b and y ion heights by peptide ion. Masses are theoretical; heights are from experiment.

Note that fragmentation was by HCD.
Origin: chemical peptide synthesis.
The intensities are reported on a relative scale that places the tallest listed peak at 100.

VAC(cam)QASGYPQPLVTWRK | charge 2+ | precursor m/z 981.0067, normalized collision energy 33
Peak: 1630.870 / 5 y(14)
Peak: 1502.811 / 22 y(13)
Peak: 1431.774 / 34 y(12)
Peak: 1344.742 / 22 y(11)
Peak: 1287.721 / 13 y(10)
Peak: 1124.657 / 100 y(9)
Peak: 1027.605 / 4 y(8)
Peak: 899.546 / 30 y(7)
Peak: 837.356 / 3 b(8)
Peak: 689.409 / 7 y(5)
Peak: 674.293 / 5 b(7)
Peak: 590.341 / 21 y(4)
Peak: 530.239 / 3 b(5)
Peak: 489.293 / 5 y(3)
Peak: 459.202 / 3 b(4)
Peak: 331.143 / 10 b(3)
Peak: 303.214 / 4 y(2)
Peak: 171.113 / 5 b(2)
Peak: 147.113 / 4 y(1)

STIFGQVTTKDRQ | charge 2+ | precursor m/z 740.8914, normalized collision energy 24
Peak: 1292.696 / 3 y(11)
Peak: 1179.612 / 38 y(10)
Peak: 1178.605 / 16 b(11)
Peak: 1063.578 / 2 b(10)
Peak: 1032.543 / 51 y(9)
Peak: 975.522 / 14 y(8)
Peak: 847.463 / 34 y(7)
Peak: 834.436 / 2 b(8)
Peak: 748.395 / 62 y(6)
Peak: 733.388 / 17 b(7)
Peak: 697.375 / 9 y(12)^2+
Peak: 667.857 / 31 b(12)^2+
Peak: 647.347 / 46 y(5)
Peak: 646.852 / 58 y(11)^2+
Peak: 634.320 / 10 b(6)
Peak: 590.309 / 100 y(10)^2+
Peak: 546.299 / 10 y(4)
Peak: 516.775 / 25 y(9)^2+
Peak: 506.261 / 4 b(5)
Peak: 488.265 / 9 y(8)^2+
Peak: 449.239 / 12 b(4)
Peak: 418.204 / 15 y(3)
Peak: 303.178 / 31 y(2)
Peak: 302.171 / 26 b(3)
Peak: 189.087 / 12 b(2)
Peak: 147.076 / 10 y(1)

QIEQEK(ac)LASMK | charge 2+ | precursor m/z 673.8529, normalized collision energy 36
Peak: 1105.556 / 28 y(9)
Peak: 976.513 / 20 y(8)
Peak: 848.455 / 33 y(7)
Peak: 719.412 / 36 y(6)
Peak: 549.307 / 48 y(5)
Peak: 436.222 / 70 y(4)
Peak: 371.193 / 8 b(3)
Peak: 365.185 / 55 y(3)
Peak: 278.153 / 27 y(2)
Peak: 242.150 / 27 b(2)
Peak: 147.113 / 100 y(1)

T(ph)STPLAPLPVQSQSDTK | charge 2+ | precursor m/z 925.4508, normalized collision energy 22
Peak: 1480.801 / 3 y(14)
Peak: 1270.664 / 16 y(12)
Peak: 1199.627 / 64 y(11)
Peak: 1102.574 / 1 y(10)
Peak: 989.490 / 25 y(9)
Peak: 861.412 / 6 b(8)
Peak: 793.369 / 4 y(7)
Peak: 791.428 / 8 y(15)^2+
Peak: 740.904 / 100 y(14)^2+
Peak: 665.310 / 3 y(6)
Peak: 651.275 / 13 b(6)
Peak: 635.836 / 4 y(12)^2+
Peak: 600.317 / 2 y(11)^2+
Peak: 580.238 / 4 b(5)
Peak: 578.278 / 1 y(5)
Peak: 450.219 / 2 y(4)
Peak: 370.101 / 4 b(3)
Peak: 248.160 / 3 y(2)
Peak: 147.113 / 1 y(1)